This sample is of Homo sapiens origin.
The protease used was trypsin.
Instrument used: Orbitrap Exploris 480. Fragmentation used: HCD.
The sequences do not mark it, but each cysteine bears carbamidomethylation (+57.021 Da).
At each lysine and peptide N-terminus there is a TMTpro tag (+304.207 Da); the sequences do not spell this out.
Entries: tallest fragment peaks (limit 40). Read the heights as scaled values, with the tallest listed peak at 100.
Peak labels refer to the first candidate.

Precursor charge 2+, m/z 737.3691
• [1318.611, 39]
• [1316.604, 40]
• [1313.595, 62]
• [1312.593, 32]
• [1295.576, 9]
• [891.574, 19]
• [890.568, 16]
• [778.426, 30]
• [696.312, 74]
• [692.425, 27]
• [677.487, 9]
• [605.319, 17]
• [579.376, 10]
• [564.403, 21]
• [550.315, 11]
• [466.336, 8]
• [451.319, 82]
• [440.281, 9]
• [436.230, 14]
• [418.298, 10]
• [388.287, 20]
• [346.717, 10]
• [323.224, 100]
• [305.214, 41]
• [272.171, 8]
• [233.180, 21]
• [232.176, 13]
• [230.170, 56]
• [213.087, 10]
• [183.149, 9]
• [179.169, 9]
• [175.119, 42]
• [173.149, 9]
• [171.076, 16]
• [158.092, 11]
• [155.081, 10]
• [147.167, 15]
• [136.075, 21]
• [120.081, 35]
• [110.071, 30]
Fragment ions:
ion	m/z
y1+ +R	175.119
y3+ +NF	436.230
y5+ +ME	696.312
b3+ +SSA	550.315
b5+ +LD	778.426
y1-NH3+	158.092
imm(F)	120.081
tag ion	305.214
Possible peptides: {"SSALDMENFR": "90%"}
Mods: only the fixed ones; Theoretical neutral mass: 1472.7254 Da; Mass error: -1.2 ppm; Share of listed intensity explained: 25%; Cleavages seen: 4 of 9; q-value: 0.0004; Taxon: Homo sapiens; Neutral mass: 1472.724 Da; Order not fixed by the main ion series: S1-A3, L4-D5, M6-E7, N8-F9